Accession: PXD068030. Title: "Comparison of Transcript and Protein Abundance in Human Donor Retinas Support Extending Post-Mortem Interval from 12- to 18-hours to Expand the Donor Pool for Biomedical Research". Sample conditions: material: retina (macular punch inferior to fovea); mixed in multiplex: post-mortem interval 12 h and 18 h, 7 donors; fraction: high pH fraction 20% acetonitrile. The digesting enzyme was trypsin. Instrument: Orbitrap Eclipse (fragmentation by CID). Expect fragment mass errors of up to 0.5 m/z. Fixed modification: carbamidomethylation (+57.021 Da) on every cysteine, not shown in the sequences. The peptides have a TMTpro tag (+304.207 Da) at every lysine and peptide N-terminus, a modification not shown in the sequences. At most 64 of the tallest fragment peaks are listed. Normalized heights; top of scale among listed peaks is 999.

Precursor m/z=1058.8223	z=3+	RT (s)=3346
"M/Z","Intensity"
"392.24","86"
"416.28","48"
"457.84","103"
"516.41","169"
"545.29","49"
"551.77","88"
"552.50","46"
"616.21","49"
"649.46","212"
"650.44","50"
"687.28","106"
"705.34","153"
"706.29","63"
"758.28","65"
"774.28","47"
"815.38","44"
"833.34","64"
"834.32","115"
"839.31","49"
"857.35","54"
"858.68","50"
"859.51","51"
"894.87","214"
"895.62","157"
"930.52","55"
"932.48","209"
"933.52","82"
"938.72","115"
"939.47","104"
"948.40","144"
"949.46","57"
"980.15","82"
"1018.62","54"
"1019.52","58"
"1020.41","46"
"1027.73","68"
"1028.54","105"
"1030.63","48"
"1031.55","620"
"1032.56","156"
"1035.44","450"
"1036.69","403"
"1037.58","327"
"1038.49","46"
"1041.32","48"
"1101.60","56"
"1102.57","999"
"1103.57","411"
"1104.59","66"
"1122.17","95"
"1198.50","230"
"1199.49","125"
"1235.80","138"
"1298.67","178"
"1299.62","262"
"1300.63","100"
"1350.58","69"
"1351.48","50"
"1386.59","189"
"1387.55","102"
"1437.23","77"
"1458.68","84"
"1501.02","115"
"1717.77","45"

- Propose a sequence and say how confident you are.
  1. SPCPSVVAPVCGSDASTYSNECELQR (near certain)

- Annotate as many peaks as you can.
  b8 (1102.57), b7 (1031.55), y8 (1035.44), b8 13C (1103.57), y18 2+ (1036.69), y10 (1299.62), y9 (1198.50), b15 2+ (894.87), b3 (649.46), b6 (932.48), y11 (1386.59), b10 (1298.67), b7 2+ (516.41), b7 13C (1032.56), y5 (705.34), y7 (948.40), b21 2+ (1235.80), y9 13C (1199.49), b25 2+ (1501.02), b16 2+ or y16 2+ (938.72), y6 (834.32), y5-H2O (687.28), y11 13C (1387.55), y10 13C (1300.63), y20 2+ (1122.17), b8 2+ (551.77), b1 (392.24), b11 (1458.68), b17-H2O 2+ or y17-NH3 2+ (980.15), b6 13C (933.52), b5 (833.34), y5 13C (706.29), y7 13C (949.46), b14 2+ (859.51), y4 (545.29), y3 (416.28), b14 (1717.77), b5-H2O (815.38)

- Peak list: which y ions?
  y3, y4, y5, y6, y7, y8, y9, y10, y11, y18 and y20.

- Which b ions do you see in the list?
  b1, b3, b5, b6, b7, b8, b10, b11, b14, b15, b21 and b25.